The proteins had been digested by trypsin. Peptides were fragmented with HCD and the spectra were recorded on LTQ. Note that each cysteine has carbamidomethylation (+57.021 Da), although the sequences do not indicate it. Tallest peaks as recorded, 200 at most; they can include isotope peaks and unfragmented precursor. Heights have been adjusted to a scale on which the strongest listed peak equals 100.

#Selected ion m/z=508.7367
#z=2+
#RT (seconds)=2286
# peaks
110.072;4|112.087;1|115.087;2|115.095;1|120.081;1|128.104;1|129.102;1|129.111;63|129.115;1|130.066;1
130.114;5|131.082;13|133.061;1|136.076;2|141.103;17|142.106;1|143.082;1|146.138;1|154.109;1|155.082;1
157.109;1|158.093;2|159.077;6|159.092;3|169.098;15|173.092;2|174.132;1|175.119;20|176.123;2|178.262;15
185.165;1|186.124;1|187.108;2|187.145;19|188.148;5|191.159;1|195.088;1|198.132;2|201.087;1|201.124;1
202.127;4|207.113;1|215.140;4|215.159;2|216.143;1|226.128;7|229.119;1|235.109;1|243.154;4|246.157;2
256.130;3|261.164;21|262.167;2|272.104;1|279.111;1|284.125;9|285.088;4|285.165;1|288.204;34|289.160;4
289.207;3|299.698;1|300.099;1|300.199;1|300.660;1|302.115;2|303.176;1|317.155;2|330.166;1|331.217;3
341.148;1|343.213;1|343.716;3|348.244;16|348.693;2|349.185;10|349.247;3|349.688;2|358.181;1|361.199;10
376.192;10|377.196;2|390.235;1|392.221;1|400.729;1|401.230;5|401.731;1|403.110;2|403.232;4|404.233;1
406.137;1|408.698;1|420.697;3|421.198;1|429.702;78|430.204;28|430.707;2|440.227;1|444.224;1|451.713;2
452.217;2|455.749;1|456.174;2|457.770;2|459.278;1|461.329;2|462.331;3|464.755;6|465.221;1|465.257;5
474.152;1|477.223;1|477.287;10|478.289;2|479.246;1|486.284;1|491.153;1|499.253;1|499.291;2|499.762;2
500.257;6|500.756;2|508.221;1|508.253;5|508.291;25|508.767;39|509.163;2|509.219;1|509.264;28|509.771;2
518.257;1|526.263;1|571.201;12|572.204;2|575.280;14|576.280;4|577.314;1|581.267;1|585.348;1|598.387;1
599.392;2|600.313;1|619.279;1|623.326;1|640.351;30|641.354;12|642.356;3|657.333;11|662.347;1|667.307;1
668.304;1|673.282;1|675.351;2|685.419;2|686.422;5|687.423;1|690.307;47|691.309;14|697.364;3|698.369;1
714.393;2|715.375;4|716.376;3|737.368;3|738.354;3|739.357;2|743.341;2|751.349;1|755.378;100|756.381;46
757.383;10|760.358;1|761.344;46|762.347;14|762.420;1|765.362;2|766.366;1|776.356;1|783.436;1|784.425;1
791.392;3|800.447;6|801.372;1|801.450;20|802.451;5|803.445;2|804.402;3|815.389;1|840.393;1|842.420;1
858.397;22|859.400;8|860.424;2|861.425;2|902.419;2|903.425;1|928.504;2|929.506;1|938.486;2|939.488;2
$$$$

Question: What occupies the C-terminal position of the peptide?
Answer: Arginine, symbol R.

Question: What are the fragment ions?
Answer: y1 175.12, y2 288.20, y3 403.23, y4 518.26, y5 575.28, y6 690.31, y7 761.34, y8 858.40, y8^2+ 429.70, y9^2+ 465.22, b2 159.08, b3 256.13, y1-H2O 157.11, y1-NH3 158.09, y6-NH3 673.28, y7-H2O 743.34, y8-H2O 840.39, y8-H2O^2+ 420.70, a2 131.08, int. PAN(+0.98) 284.13, int. PAN(+0.98)G 341.15, int. N(+0.98)GDD 403.11, int. PAN(+0.98)GD 456.17, int. PAN(+0.98)GDD 571.20, imm(R-NH3) 112.09, imm(R) 129.12, y1 iso1 176.12, y2 iso1 289.21, y3 iso1 404.23, y8-H2O^2+ iso1 421.20, y8^2+ iso1 430.20, y8^2+ iso2 430.71, int. PAN(+0.98)GDD iso1 572.20, y5 iso1 576.28, y6 iso1 691.31, y7 iso1 762.35, y8 iso1 859.40

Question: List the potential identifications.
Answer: SAPAN(+0.98)GDDLR (0.99)

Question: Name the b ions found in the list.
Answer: b2 and b3.

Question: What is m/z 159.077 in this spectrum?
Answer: m/z 159.077, ion b2, the first 2 residues (SA), charge 1+.